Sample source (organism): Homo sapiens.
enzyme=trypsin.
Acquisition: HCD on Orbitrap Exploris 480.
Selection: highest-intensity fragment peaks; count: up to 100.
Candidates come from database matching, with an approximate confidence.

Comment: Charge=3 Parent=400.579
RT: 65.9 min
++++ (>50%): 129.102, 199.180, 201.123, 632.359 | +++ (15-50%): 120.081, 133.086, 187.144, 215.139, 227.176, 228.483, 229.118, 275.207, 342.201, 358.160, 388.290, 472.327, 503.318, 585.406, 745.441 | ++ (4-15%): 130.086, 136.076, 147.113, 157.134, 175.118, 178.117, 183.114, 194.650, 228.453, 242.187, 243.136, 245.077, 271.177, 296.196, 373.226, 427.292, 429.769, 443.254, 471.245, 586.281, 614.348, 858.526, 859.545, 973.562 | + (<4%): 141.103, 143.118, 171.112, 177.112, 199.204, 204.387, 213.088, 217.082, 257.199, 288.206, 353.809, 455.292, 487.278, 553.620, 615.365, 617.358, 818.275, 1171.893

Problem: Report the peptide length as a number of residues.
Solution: It contains 10 residues.

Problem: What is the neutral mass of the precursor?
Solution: 1198.715 Da, where the mass equals 3 times (m/z − 1.00728).

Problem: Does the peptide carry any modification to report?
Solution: Negative.

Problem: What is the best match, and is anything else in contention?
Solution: {"LLDLIEDLKK": "99%"}

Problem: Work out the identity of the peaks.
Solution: {"129.102": "y1-H2O", "130.086": "y1-NH3", "147.113": "y1", "194.650": "y3²⁺", "199.180": "a2", "227.176": "b2", "257.199": "y2-H2O", "275.207": "y2", "342.201": "b3", "358.160": "int(IED)", "373.226": "y6²⁺", "388.290": "y3", "427.292": "a4", "429.769": "y7²⁺", "455.292": "b4", "471.245": "int(DLIE)", "487.278": "y8²⁺", "503.318": "y4", "614.348": "y5-H2O", "632.359": "y5", "745.441": "y6", "858.526": "y7", "973.562": "y8"}